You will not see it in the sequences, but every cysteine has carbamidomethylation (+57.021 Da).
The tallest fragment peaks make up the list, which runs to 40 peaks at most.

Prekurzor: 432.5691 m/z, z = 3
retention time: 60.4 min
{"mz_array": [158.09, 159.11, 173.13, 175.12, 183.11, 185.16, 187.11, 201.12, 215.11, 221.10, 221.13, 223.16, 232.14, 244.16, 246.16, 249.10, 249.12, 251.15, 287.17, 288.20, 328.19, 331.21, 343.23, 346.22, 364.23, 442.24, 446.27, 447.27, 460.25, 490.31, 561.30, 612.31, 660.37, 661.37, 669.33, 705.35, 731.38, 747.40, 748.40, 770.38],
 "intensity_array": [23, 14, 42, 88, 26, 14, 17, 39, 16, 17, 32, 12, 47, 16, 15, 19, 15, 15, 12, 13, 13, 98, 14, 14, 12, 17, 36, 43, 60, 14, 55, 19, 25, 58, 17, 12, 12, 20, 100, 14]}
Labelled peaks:
y1 175.12
y2 232.14
y3 331.21
y4 460.25
y5 561.30
y7 705.35
b3 343.23
b4 490.31
y1-NH3 158.09
y2-NH3 215.11
y4-H2O 442.24
b5-H2O++ 287.17
Call: KLTFTGSTEVGR [99%]
Modifications: none
Monoisotopic mass: 1294.6881 Da
Explained intensity: 40%
Backbone bonds with an ion: 8 of 11
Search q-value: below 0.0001
Protein match: Succinate-semialdehyde dehydrogenase (gabD-2, Q5LN84)
Position in protein: 249-260
Measured neutral mass: 1294.685 Da

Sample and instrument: The study covers Alteromonas macleodii and Ruegeria pomeroyi DSS-3. Digestion: trypsin. Recorded on Orbitrap Fusion.